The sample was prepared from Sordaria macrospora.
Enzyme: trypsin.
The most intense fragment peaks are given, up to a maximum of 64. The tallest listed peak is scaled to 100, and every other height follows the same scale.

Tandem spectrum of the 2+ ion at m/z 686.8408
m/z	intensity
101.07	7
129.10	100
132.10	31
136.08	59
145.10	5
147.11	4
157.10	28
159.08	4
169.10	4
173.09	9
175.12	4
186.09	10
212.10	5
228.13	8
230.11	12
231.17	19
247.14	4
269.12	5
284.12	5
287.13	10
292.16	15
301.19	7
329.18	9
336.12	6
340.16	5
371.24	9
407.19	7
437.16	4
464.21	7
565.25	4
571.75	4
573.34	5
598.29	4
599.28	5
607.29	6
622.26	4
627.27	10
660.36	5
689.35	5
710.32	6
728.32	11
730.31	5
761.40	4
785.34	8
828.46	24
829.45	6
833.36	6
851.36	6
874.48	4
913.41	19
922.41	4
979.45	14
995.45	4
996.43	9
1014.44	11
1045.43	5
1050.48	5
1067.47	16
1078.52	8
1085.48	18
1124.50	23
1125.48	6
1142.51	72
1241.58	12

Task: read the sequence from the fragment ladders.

With a charge of 2+, the precursor at m/z 686.8408 amounts to 1371.667 Da as a neutral molecule.

b ladder as read from the N-terminus, with a proton (1.007) as the base:
b2 292.16: +291.15 = perhaps K + Y (order unknown)
b3 407.19: +115.03 = D
b4 464.21: +57.02 = G
b5 627.27: +163.06 = Y
b6 728.32: +101.05 = T
b7 785.34: +57.02 = G
b8 913.41: +128.07 = Q
b9 1014.44: +101.03 = T
b10 1085.48: +71.04 = A
b11 1142.51: +57.03 = G
b12 1241.58: +99.07 = V
From the final b ion to the full peptide (MH+, water subtracted): 113.08 = L/I

These steps get as far as {291.15}DGYTGQTAGVL, leaving the gaps open. I and L are not distinguished.

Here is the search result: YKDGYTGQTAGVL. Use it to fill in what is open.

291.15 Da is YK, whose residues add up to 291.158.
Its calculated mass is 1371.667 Da, and the precursor gives 1371.667.

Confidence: confident, 98%
Peak labels: Q immonium at 101.07, internal-GV-CO at 129.10, y1+ at 132.10, Y immonium at 136.08, internal-TA-CO at 145.10, internal-GV at 157.10, internal-TG at 159.08, internal-TA at 173.09, internal-GQ at 186.09, internal-QT-H2O at 212.10, internal-AGV at 228.13, internal-QT at 230.11, y2+ at 231.17, internal-TGQ-H2O at 269.12, internal-TGQ at 287.13, b2+ at 292.16, internal-TAGV at 329.18, internal-DGY at 336.12, b3+ at 407.19, internal-DGYT at 437.16, b4+ at 464.21, b11++ at 571.75, a5+ at 599.28, b5+ at 627.27, b6-H2O+ at 710.32, b6+ at 728.32, b7+ at 785.34, b8+ at 913.41, b9-H2O+ at 996.43, b9+ at 1014.44, b10-H2O+ at 1067.47, b10+ at 1085.48, b11-H2O+ at 1124.50, b11-NH3+ at 1125.48, b11+ at 1142.51, b12+ at 1241.58